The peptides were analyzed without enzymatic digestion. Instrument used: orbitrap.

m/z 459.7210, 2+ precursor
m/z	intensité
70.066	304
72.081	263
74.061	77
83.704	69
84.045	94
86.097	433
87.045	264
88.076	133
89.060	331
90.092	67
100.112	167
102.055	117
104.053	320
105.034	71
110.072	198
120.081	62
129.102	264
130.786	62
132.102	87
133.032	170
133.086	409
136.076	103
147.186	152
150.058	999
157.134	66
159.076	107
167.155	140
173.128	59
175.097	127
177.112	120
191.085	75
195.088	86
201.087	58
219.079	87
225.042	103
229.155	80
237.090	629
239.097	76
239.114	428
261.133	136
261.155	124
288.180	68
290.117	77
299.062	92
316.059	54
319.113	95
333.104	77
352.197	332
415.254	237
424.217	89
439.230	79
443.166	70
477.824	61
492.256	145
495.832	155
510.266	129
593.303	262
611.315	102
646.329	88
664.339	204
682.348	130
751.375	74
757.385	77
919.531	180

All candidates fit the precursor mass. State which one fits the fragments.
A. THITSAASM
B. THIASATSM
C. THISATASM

C

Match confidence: 0.99
Fragment assignments:
| m/z | ion |
|---|---|
| 74.061 | a1+ |
| 86.097 | imm L/I |
| 104.053 | imm M |
| 110.072 | imm H |
| 150.058 | y1+ |
| 159.076 | int SA |
| 219.079 | y2-H2O+ |
| 237.090 | y2+ |
| 239.114 | b2+ |
| 290.117 | y3-H2O+ |
| 352.197 | b3+ |
| 439.230 | b4+ |
| 492.256 | b5-H2O+ |
| 510.266 | b5+ |
| 593.303 | b6-H2O+ |
| 611.315 | b6+ |
| 664.339 | b7-H2O+ |
| 682.348 | b7+ |
| 751.375 | b8-H2O+ |